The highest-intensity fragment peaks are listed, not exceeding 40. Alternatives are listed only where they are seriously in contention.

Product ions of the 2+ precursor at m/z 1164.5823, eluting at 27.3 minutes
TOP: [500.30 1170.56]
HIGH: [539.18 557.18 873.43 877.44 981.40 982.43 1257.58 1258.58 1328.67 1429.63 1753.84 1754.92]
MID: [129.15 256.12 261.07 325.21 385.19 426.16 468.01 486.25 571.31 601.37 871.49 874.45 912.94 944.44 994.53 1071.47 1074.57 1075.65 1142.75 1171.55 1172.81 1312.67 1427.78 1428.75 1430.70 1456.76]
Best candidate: ETATTAPVQTASPAQTTATPAAGGK
Est. probability: 90%
Elemental formula: C97H162N28O38; Theoretical neutral mass: 2327.1605 Da; Precursor mass error: -4.5 ppm; Backbone bonds with an ion: 10 of 24; Order not fixed by the main ion series: E1-T5, P7-Q9, P13-Q15, T16-A18, P20-A22, G23-K25
Labelled peaks: 129.15 (y1-H2O), 261.07 (y3), 385.19 (y5-H2O or b4-H2O), 486.25 (b5-H2O), 500.30 (y6), 557.18 (b6-H2O), 601.37 (y7), 871.49 (a9), 874.45 (y10), 877.44 (y19++), 912.94 (y20++), 1071.47 (b11), 1170.56 (y13), 1171.55 (y13 13C), 1257.58 (y14), 1258.58 (y14 13C), 1328.67 (y15), 1429.63 (y16), 1430.70 (y16 13C), 1753.84 (y19), 1754.92 (y19 13C)

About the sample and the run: Digestion was done with trypsin. The spectra come from Orbitrap Fusion, and fragmentation was by HCD. Fragments were measured at unit resolution, so match them within 0.5 m/z.